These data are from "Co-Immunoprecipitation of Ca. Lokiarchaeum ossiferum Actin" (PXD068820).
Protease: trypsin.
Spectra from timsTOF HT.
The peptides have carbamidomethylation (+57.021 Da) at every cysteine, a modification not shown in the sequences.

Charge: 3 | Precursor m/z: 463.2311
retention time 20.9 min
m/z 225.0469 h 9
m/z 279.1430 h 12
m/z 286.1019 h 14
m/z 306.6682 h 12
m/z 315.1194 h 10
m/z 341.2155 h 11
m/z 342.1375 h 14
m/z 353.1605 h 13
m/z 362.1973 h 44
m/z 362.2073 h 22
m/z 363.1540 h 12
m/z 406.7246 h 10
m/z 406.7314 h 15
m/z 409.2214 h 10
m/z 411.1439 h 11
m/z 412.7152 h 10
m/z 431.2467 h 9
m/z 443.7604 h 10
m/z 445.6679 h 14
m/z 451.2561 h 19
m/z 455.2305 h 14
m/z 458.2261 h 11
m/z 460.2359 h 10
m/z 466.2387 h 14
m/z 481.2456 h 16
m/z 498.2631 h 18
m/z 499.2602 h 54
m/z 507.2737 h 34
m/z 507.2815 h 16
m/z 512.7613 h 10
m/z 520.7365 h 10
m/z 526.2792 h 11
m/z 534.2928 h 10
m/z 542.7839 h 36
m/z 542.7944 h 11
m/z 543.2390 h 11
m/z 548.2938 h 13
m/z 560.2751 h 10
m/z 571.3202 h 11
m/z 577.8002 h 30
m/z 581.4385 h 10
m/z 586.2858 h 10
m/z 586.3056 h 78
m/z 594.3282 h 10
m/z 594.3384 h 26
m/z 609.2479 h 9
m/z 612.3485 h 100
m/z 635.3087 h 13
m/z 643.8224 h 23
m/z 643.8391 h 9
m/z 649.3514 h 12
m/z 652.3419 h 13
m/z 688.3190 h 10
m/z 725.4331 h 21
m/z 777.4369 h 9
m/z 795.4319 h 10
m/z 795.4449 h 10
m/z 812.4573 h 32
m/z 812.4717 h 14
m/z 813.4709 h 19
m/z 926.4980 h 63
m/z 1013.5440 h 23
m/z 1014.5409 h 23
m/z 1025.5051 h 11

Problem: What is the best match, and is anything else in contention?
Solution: TDSASNSILHSQK (confidence 99%)

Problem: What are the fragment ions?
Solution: b3-18 = 286.1019; internal-HSQ = 353.1605; y10^3 = 362.1973; y3 = 362.2073; y7^2 = 406.7314; internal-LHSQ = 466.2387; y4-18 = 481.2456; y9-18^2 = 498.2631; y4 = 499.2602; y9^2 = 507.2737; y10^2 = 542.7944; y11-17^2 = 577.8002; y11^2 = 586.3056; y5-18 = 594.3384; y5 = 612.3485; y12-17^2 = 635.3087; y12^2 = 643.8224; y6 = 725.4331; y7-17 = 795.4319; y7 = 812.4573; y8 = 926.4980; y9 = 1013.5440; y9 iso1 = 1014.5409